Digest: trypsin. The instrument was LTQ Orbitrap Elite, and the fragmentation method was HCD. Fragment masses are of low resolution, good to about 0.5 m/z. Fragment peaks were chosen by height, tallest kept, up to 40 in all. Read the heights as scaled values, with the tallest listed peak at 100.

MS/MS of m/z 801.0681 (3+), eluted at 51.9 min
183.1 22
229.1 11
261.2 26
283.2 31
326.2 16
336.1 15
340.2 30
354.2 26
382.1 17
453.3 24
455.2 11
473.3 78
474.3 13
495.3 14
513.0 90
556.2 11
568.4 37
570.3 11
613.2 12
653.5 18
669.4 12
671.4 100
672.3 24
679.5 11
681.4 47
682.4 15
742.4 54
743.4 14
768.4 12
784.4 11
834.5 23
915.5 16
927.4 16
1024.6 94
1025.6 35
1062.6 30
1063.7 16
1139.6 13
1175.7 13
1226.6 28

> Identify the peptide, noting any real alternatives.
LDPIEISFFISDPGQAPTPDNK
Confidence: confident, 99%
Other candidates: none found

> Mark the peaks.
261.2: y2
473.3: y4
671.4: y6
336.1: y6 2+
742.4: y7
927.4: y9
1024.6: y10
513.0: y10 2+
1139.6: y11
570.3: y11 2+
1226.6: y12
229.1: b2
326.2: b3
568.4: b5
681.4: b6
768.4: b7
915.5: b8
1062.6: b9
1175.7: b10
455.2: y4-H2O
556.2: y5-H2O
653.5: a6
474.3: y4 iso1
672.3: y6 iso1
682.4: b6 iso1
743.4: y7 iso1
1025.6: y10 iso1
1063.7: b9 iso1

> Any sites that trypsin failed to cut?
There are none.

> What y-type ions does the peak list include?
y2, y4, y6, y7, y9, y10, y11 and y12.

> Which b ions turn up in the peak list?
b2, b3, b5, b6, b7, b8, b9 and b10.